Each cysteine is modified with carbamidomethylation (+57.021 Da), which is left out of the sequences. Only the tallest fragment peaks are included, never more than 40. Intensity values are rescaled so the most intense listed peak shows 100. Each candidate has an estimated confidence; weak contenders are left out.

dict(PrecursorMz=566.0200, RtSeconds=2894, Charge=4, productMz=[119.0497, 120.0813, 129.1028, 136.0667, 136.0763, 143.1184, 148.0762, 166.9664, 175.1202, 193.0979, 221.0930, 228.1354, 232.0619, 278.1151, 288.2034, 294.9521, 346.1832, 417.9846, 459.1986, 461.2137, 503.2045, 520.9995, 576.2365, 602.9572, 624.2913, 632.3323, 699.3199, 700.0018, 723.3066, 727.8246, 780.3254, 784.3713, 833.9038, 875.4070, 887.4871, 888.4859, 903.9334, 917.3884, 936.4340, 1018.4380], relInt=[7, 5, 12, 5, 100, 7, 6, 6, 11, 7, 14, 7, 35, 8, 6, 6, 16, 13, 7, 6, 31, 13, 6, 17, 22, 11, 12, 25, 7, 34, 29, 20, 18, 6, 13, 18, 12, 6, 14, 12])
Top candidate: YGGIGM[+15.9949]VIGHEITHGFDDNGR
Estimated probability: 99%
Monoisotopic mass: 2260.0331 Da; Error: +7.9 ppm; Protein match: Neprilysin (MME, P08473); Protein's organism: Homo sapiens; Precursor neutral mass: 2260.051 Da; Order not shown by the fragments: G5-M6, H10-I12, N19-G20
Annotated peaks:
175.12: y1
346.18: y3
461.21: y4
576.24: y5
723.31: y6
780.33: y7
917.39: y8
459.20: y8(2+)
1018.44: y9
699.32: y12(2+)
727.82: y13(2+)
784.37: y14(2+)
833.90: y15(2+)
624.29: y17(3+)
700.00: y20(3+)
221.09: b2
278.12: b3
193.10: a2
228.14: int(GGI)
120.08: imm(F)
136.08: imm(Y)

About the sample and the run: Sample: Homo sapiens. The peptide ions were fragmented by HCD.